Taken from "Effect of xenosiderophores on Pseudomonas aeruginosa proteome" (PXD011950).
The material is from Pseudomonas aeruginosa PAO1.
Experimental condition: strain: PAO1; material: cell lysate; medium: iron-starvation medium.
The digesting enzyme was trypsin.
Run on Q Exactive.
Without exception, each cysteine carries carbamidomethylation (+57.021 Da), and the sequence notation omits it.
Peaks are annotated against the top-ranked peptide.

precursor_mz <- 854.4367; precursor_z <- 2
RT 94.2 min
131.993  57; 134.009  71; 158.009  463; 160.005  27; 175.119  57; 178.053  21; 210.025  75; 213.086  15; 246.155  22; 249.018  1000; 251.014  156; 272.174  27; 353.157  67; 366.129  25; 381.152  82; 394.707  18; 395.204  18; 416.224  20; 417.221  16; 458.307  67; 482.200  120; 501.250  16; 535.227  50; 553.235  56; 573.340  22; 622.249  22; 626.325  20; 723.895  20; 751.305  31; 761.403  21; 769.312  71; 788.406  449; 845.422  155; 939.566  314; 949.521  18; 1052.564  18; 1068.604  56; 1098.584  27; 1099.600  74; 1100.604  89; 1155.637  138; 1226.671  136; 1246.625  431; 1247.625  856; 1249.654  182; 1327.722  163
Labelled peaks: [(175.119, "y1"), (458.307, "y4"), (573.340, "y5"), (939.566, "y9"), (1068.604, "y10"), (1155.637, "y11"), (1226.671, "y12"), (1327.722, "y13"), (761.403, "y15++"), (381.152, "b4"), (482.200, "b5"), (553.235, "b6"), (769.312, "b8"), (723.895, "y14-H2O++"), (788.406, "y16-NH3++"), (535.227, "b6-H2O"), (751.305, "b8-H2O"), (353.157, "a4")]
Best candidate: DAGHTASEPGIVDALVR (0.99)
Theoretical neutral mass: 1706.8588 Da | Precursor mass error: +0.0 ppm | Explained intensity: 33% | Bonds covered: 9 of 16 | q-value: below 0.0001 | Source protein: Proline iminopeptidase (PA5080, Q9HUA3) | Residues: 290-306 | Organism: Pseudomonas aeruginosa | Precursor neutral mass: 1706.859 Da